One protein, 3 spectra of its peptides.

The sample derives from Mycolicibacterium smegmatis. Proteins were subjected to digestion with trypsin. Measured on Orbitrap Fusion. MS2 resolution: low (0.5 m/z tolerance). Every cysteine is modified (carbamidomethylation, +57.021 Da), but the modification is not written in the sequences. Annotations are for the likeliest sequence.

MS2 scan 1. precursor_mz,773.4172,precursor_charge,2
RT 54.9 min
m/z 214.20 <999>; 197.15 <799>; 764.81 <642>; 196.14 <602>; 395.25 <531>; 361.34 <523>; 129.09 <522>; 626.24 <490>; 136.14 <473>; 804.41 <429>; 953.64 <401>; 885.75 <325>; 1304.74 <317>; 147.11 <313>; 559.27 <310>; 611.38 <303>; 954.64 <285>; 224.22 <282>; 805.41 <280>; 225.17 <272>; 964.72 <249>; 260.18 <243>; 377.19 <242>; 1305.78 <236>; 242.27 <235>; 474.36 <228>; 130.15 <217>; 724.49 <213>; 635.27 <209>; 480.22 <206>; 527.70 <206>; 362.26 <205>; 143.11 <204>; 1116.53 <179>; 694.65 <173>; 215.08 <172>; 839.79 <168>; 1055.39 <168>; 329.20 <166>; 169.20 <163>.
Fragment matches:
| m/z | ion |
|---|---|
| 147.11 | y1 |
| 260.18 | y2 |
| 361.34 | y3 |
| 474.36 | y4 |
| 611.38 | y5 |
| 724.49 | y6 |
| 839.79 | y7 |
| 953.64 | y8 |
| 1116.53 | y9 |
| 559.27 | y9++ |
| 1304.74 | y11 |
| 242.27 | b2 |
| 329.20 | b3 |
| 129.09 | y1-H2O |
| 224.22 | b2-H2O |
| 804.41 | b7-H2O |
| 1055.39 | b9-NH3 |
| 214.20 | a2 |
| 764.81 | precursor-H2O++ |
| 136.14 | immonium Y |
| 954.64 | y8 isotope |
| 1305.78 | y11 isotope |
Peptide call: QLSTYNDLHLTLK 99%

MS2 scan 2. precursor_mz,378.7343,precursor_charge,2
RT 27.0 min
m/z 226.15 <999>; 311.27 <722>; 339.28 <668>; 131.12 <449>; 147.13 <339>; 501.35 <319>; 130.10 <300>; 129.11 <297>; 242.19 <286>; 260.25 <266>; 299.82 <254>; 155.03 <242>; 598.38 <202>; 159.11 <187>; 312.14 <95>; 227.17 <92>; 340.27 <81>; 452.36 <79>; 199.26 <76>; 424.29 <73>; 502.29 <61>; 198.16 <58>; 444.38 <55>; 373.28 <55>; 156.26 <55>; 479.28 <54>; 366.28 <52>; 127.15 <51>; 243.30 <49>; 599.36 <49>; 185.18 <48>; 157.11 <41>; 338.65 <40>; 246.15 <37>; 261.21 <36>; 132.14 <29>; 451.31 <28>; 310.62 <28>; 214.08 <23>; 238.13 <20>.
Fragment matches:
| m/z | ion |
|---|---|
| 147.13 | y1 |
| 260.25 | y2 |
| 373.28 | y3 |
| 444.38 | y4 |
| 501.35 | y5 |
| 598.38 | y6 |
| 299.82 | y6++ |
| 159.11 | b2 |
| 129.11 | y1-H2O |
| 130.10 | y1-NH3 |
| 242.19 | y2-H2O |
| 238.13 | b3-H2O |
| 366.28 | b5-H2O |
| 479.28 | b6-H2O |
| 131.12 | a2 |
| 502.29 | y5 isotope |
| 599.36 | y6 isotope |
Peptide call: GTPGAIIK 99%

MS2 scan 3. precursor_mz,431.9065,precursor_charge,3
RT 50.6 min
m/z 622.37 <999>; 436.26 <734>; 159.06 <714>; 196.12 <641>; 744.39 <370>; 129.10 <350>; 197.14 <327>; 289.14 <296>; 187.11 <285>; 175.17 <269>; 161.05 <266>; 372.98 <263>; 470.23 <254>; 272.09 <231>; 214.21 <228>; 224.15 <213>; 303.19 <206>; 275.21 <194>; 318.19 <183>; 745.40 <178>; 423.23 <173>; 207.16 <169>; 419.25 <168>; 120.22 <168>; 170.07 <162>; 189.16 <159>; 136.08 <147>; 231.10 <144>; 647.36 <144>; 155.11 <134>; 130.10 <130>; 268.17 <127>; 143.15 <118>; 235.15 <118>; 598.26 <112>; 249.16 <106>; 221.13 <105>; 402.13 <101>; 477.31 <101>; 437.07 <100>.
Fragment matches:
| m/z | ion |
|---|---|
| 275.21 | y2 |
| 477.31 | y4 |
| 744.39 | y7 |
| 372.98 | y7++ |
| 249.16 | y7+++ |
| 189.16 | b2 |
| 129.10 | y1-H2O |
| 318.19 | b3-H2O |
| 419.25 | b4-H2O |
| 161.05 | a2 |
| 647.36 | y6 or b6 |
| 120.22 | immonium F |
| 745.40 | y7 isotope |
Peptide call: TSFTIPGLSDKK 99%

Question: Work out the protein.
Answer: DNA protection during starvation protein (dps, A0R692).

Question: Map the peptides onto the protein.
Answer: TSFTIPGLSDKK (2-13), QLSTYNDLHLTLK (24-36), GTPGAIIK (81-88).

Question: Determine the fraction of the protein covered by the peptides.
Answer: 33 of 183 residues; coverage 18%.